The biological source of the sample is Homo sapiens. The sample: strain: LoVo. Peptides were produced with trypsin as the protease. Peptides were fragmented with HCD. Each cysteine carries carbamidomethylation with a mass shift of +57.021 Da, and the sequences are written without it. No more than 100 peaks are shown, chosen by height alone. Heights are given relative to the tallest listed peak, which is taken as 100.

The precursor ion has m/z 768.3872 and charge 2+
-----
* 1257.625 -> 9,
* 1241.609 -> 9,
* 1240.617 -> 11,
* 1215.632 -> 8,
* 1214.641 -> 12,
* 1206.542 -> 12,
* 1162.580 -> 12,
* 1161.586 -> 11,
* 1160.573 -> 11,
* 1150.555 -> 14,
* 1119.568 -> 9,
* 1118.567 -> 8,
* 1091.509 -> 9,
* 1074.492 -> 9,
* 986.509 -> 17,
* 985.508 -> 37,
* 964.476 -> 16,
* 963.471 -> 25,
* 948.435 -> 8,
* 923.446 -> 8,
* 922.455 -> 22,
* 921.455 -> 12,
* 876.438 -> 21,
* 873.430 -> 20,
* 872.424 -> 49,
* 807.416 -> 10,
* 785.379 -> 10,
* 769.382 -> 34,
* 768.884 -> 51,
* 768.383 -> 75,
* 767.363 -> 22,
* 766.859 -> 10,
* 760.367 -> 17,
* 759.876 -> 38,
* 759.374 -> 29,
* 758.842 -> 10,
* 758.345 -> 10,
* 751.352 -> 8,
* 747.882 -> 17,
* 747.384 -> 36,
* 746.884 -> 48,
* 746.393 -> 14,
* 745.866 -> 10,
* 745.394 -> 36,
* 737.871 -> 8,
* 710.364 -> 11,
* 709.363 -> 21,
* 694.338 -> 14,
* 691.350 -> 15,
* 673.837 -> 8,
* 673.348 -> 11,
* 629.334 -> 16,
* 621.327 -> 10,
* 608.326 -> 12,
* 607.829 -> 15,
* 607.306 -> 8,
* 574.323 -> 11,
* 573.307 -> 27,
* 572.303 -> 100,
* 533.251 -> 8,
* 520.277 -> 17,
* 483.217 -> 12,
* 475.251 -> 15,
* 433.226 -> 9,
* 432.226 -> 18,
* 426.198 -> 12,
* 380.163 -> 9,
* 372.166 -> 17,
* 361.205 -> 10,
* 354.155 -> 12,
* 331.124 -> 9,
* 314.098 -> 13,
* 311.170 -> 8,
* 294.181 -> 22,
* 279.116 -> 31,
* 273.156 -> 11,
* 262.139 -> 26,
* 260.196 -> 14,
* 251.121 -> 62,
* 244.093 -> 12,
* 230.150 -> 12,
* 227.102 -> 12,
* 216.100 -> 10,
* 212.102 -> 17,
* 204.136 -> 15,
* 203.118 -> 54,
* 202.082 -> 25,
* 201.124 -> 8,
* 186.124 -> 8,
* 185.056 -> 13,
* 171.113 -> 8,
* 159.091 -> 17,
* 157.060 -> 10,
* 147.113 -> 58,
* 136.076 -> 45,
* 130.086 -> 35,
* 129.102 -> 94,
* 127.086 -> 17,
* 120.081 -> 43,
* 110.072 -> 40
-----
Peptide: (carb)-FMTKIYHPNVDK
Posterior probability: 0.85
Other possibilities: FMTK(carb)IYHPNVDK (confidence 0.15)
The peaks do not settle the modification site.
Formula: C70H106N18O19S | Mass error: -0.3 ppm | Backbone bonds with an ion: 10 of 11 | Order taken from the database: T3-K4
Fragment assignments, taking the likeliest candidate:
* 147.113 = y1
* 262.139 = y2
* 361.205 = y3
* 475.251 = y4
* 572.303 = y5
* 709.363 = y6
* 872.424 = y7
* 985.508 = y8
* 1214.641 = y10
* 607.829 = y10^2+
* 673.348 = y11^2+
* 129.102 = y1-H2O
* 130.086 = y1-NH3
* 691.350 = y6-H2O
* 533.251 = b4-H2O
* 759.374 = p-H2O^2+
* 759.876 = p-NH3^2+
* 768.383 = p^2+
* 311.170 = int. PNV
* 426.198 = int. PNVD
* 110.072 = imm(H)
* 120.081 = imm(F)
* 136.076 = imm(Y)
* 573.307 = y5 13C
* 608.326 = y10^2+ 13C
* 710.364 = y6 13C
* 768.884 = p^2+ 13C
* 769.382 = p^2+ 13C2
* 873.430 = y7 13C
* 986.509 = y8 13C